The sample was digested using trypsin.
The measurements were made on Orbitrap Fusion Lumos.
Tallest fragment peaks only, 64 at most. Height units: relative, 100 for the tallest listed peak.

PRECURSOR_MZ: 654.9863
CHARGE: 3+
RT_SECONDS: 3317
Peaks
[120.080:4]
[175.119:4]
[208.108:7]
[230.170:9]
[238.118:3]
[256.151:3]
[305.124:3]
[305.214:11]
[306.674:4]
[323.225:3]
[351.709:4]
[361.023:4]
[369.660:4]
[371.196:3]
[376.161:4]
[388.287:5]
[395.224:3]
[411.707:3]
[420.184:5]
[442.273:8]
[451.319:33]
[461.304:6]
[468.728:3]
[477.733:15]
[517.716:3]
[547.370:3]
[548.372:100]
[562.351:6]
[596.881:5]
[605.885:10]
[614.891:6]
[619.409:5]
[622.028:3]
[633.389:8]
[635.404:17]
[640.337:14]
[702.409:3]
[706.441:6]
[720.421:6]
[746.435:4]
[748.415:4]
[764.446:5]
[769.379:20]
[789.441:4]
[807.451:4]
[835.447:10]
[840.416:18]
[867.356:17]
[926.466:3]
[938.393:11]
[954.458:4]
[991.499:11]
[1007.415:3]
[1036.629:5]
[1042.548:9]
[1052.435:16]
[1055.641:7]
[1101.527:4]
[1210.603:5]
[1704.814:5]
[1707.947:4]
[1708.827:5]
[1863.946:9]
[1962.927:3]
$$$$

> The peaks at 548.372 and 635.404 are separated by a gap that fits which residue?
The two peaks differ by 87.032; this matches serine (S), residue mass 87.032.

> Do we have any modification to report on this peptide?
Yes, modified as follows: a TMTpro tag on the N-terminus, phosphorylation on S2 and a TMTpro tag on K11.

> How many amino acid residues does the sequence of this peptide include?
Length: 11 residues.

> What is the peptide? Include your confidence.
#1 [+304.2071]-HS[+79.9663]EEANFESPK[+304.2071]: 99%

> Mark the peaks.
120.080 -> F immonium, 256.151 -> b2-H3PO4++, 305.214 -> whole tag, 369.660 -> b3++, 442.273 -> b1, 451.319 -> y1, 477.733 -> b6-H3PO4++, 517.716 -> b6-H2O++, 548.372 -> y2, 635.404 -> y3, 640.337 -> b3-H3PO4, 746.435 -> y4-H2O, 764.446 -> y4, 769.379 -> b4-H3PO4, 840.416 -> b5-H3PO4, 867.356 -> b4, 938.393 -> b5, 954.458 -> b6-H3PO4, 1052.435 -> b6, 1101.527 -> b7-H3PO4

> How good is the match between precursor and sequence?
m/z calculated: 654.9866. Resulting error: -0.5 ppm.

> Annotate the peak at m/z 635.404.
The ion observed at m/z 635.404 is y3. It represents the last 3 residues (SPK), charge 1+.

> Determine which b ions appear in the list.
b1, b3, b4, b5 and b6.

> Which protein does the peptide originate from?
DNA-directed RNA polymerase I subunit RPA43 (Polr1f, Q78WZ7), residues 317 to 327.